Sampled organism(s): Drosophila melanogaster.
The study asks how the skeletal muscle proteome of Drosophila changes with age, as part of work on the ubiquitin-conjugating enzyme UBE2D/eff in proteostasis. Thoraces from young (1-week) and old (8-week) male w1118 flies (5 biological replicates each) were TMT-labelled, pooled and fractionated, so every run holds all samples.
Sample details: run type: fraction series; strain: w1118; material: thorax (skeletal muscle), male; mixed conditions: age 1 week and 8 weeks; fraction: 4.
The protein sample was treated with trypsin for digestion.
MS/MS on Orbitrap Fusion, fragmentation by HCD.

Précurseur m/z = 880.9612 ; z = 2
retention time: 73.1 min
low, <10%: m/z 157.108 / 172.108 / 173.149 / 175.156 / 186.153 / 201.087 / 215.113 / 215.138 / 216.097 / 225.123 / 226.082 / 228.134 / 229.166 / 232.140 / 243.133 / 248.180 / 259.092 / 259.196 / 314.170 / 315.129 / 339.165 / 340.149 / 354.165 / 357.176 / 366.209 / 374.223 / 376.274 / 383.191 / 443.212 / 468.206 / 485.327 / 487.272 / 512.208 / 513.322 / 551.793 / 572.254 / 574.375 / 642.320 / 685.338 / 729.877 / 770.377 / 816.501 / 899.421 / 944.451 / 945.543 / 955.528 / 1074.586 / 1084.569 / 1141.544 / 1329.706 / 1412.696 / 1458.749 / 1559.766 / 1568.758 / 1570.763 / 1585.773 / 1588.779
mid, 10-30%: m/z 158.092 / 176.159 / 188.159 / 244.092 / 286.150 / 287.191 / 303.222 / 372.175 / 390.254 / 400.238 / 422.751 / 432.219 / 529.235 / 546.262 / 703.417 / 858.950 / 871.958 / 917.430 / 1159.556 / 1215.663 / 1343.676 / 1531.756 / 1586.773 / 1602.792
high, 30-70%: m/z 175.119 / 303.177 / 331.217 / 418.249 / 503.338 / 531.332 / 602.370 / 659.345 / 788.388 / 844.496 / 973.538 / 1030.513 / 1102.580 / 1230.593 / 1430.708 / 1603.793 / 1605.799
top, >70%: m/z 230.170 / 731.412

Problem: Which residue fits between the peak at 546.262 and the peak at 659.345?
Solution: The gap comes to 113.083. The residue that fits is leucine or isoleucine (L/I), residue mass 113.084.

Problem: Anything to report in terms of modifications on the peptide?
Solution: Yes. Reportable: a TMT 6/10/11-plex tag on the N-terminus.

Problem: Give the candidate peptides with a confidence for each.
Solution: {"[TMT6plex]-TSIAELEELNEAGR": "99%"}

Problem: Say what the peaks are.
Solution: y1-H2O (157.108), y1-NH3 (158.092), y1 (175.119), AE internal (201.087), y2-NH3 (215.113), EL-CO internal (215.138), NE-CO internal (216.097), EL-H2O internal (225.123), NE-H2O internal (226.082), LN internal (228.134), whole tag (230.170), y2 (232.140), EL internal (243.133), NE internal (244.092), EE internal (259.092), y3-NH3 (286.150), y3 (303.177), a1 (303.222), IAE internal (314.170), NEA internal (315.129), b1 (331.217), ELN-H2O internal (339.165), ELE-H2O internal (354.165), ELN internal (357.176), ELE internal (372.175), a2 (390.254), b2-H2O (400.238), b2 (418.249), y4 (432.219), AELE internal (443.212), a3 (503.338), b3-H2O (513.322), y5-NH3 (529.235), b3 (531.332), y5 (546.262), a4 (574.375), b4 (602.370), y6-NH3 (642.320), y6 (659.345), a5 (703.417), b5 (731.412), y7-H2O (770.377), y7 (788.388), a6 (816.501), b6 (844.496), prec-H2O^2 (871.958), y8-H2O (899.421), y8 (917.430), a7 (945.543), b7-H2O (955.528), b7 (973.538), y9 (1030.513), a8 (1074.586), b8-H2O (1084.569), b8 (1102.580), y10-H2O (1141.544), y10 (1159.556), b9 (1215.663), y11 (1230.593), b10 (1329.706), y12 (1343.676), y13-H2O (1412.696), y13 (1430.708), b11 (1458.749)